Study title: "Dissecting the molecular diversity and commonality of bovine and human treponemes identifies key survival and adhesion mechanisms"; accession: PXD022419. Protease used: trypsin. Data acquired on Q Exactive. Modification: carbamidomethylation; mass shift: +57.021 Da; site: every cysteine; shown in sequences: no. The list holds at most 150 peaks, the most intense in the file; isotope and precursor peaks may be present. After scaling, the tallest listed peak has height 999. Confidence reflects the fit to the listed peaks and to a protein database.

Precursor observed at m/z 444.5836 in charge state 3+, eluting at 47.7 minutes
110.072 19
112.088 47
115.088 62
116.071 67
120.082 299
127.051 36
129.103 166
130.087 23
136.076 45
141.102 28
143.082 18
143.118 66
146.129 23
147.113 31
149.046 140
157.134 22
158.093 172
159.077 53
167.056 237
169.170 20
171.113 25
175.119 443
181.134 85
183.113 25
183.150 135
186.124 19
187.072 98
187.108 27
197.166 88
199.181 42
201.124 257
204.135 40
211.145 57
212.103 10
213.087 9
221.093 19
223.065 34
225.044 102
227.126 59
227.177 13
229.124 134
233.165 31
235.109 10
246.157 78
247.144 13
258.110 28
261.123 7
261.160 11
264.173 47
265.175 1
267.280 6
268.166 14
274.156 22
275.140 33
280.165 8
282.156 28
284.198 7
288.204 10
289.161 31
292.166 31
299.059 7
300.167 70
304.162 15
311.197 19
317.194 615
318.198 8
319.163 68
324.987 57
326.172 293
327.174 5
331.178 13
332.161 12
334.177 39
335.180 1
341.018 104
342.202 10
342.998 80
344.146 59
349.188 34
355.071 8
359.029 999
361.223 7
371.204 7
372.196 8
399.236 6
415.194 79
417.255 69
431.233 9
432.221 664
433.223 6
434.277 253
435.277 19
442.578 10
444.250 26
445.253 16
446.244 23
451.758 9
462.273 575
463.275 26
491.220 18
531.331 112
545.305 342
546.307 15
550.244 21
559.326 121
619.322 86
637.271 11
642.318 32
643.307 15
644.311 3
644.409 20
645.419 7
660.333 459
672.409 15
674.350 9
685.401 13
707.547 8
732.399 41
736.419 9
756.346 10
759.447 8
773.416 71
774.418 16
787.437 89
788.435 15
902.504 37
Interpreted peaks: {"112.088": "Imm-R-17", "115.088": "int. AA-28", "136.076": "Imm-Y", "143.082": "int. AA", "143.118": "int. GI-28", "158.093": "y(1)-17", "159.077": "int. DA-28", "171.113": "int. GI", "175.119": "y(1)", "183.150": "int. IP-28", "187.072": "int. DA", "211.145": "int. IP", "221.093": "int. YG", "246.157": "y(2)", "258.110": "int. DAA", "264.173": "a(2)", "265.175": "a(2) isotope", "268.166": "int. GIP", "274.156": "b(2)-18", "275.140": "b(2)-17", "280.165": "b(5)^2", "292.166": "b(2)", "300.167": "y(3)-17", "317.194": "y(3)", "318.198": "y(3) isotope", "326.172": "int. PLD", "327.174": "int. PLD isotope", "331.178": "b(3)-18", "332.161": "b(3)-17", "334.177": "int. YGI", "335.180": "int. YGI isotope", "342.202": "int. LDI", "344.146": "int. DID", "349.188": "b(3)", "415.194": "y(4)-17", "431.233": "int. YGIP", "432.221": "y(4)", "433.223": "y(4) isotope", "434.277": "a(4)", "435.277": "a(4) isotope", "462.273": "b(4)", "463.275": "b(4) isotope", "531.331": "a(5)", "545.305": "y(5)", "546.307": "y(5) isotope", "559.326": "b(5)", "642.318": "y(6)-18", "643.307": "y(6)-17", "644.311": "y(6)-17 isotope", "660.333": "y(6)", "672.409": "b(6)", "759.447": "a(7)", "773.416": "y(7)", "774.418": "y(7) isotope", "787.437": "b(7)", "788.435": "b(7) isotope"}
Hits:
1. KYGIPLDIDAAR (high)
Chemical formula: C60H98N16O18
Calculated monoisotopic mass: 1330.7245 Da
Precursor error: +3.4 ppm
Matched intensity: 58%
From protein: Tryptophanase (tnaA, A0AAE6M6Z0)
Protein positions: 207-218
Neutral mass: 1330.729 Da